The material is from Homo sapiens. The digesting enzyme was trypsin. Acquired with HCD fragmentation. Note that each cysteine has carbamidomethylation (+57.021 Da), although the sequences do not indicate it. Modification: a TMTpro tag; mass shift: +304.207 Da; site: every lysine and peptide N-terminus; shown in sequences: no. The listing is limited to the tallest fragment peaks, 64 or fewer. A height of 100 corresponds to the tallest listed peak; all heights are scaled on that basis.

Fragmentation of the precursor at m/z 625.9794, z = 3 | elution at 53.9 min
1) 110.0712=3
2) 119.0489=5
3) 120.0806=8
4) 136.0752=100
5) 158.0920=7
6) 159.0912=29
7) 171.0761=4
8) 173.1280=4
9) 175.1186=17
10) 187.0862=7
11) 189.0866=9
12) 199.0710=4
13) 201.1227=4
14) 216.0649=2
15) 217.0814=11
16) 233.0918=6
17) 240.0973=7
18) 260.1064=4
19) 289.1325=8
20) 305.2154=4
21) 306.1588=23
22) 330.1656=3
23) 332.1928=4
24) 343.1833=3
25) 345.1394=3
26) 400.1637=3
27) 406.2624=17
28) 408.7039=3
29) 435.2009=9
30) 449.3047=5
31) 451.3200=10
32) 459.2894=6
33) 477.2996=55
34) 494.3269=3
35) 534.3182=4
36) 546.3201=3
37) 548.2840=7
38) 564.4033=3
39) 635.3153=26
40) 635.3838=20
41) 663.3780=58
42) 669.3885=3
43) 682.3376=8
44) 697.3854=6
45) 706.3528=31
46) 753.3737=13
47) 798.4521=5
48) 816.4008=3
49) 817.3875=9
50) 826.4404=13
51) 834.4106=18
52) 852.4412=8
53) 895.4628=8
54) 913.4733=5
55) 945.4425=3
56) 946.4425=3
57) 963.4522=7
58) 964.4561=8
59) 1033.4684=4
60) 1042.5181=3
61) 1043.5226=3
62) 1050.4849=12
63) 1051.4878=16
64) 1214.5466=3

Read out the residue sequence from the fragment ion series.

Precursor (3+) at m/z 625.9794: neutral mass 1874.916 Da.

y ladder as read from the C-terminus, with water plus a proton (19.018) as the base:
y1 175.1186: +156.1008 = R
y2 306.1588: +131.0402 = M
y3 435.2009: +129.0421 = E
y4 548.2840: +113.0831 = L/I
y5 635.3153: +87.0313 = S
y6 706.3528: +71.0375 = A
y7 834.4106: +128.0578 = Q
y8 963.4522: +129.0416 = E
y9 1050.4849: +87.0327 = S
Mass difference, last y ion to MH+: 825.44 = unidentified residues

b series from the N-terminal end, starting value H+ (1.007):
b1 406.2624: +405.2551 = T with the terminal +304.21
b2 477.2996: +71.0372 = A
b3 663.3780: +186.0784 = W
b4 826.4404: +163.0624 = Y
b5 913.4733: +87.0329 = S
b6 1042.5181: +129.0448 = E

Matched to TAWYSEQASLEMR, 1874.916 Da calc. The mass differences alone cannot distinguish L from I.

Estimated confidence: 0.99
Marked peaks: 136.0752 is Imm-Y, 663.3780 is b3, 477.2996 is b2, 706.3528 is y6, 159.0912 is Imm-W, 635.3153 is y5, 306.1588 is y2, 635.3838 is a3, 834.4106 is y7, 175.1186 is y1, 406.2624 is b1, 1051.4878 is y9 isotope, 826.4404 is b4, 1050.4849 is y9, 217.0814 is int(SE), 817.3875 is y7-NH3, 189.0866 is int(SE-CO), 435.2009 is y3, 964.4561 is y8 isotope, 289.1325 is y2-NH3, 895.4628 is b5-H2O, 963.4522 is y8, 548.2840 is y4, 158.0920 is y1-NH3, 459.2894 is b2-H2O, 449.3047 is a2, 913.4733 is b5, 305.2154 is whole tag, 199.0710 is int(SE-H2O), 173.1280 is int(SL-CO), 201.1227 is int(SL), 1033.4684 is y9-NH3, 946.4425 is y8-H2O isotope, 1043.5226 is b6 isotope, 345.1394 is int(SEQ), 330.1656 is int(SLE), 816.4008 is y7-H2O, 945.4425 is y8-H2O, 408.7039 is y7-H2O^2, 1042.5181 is b6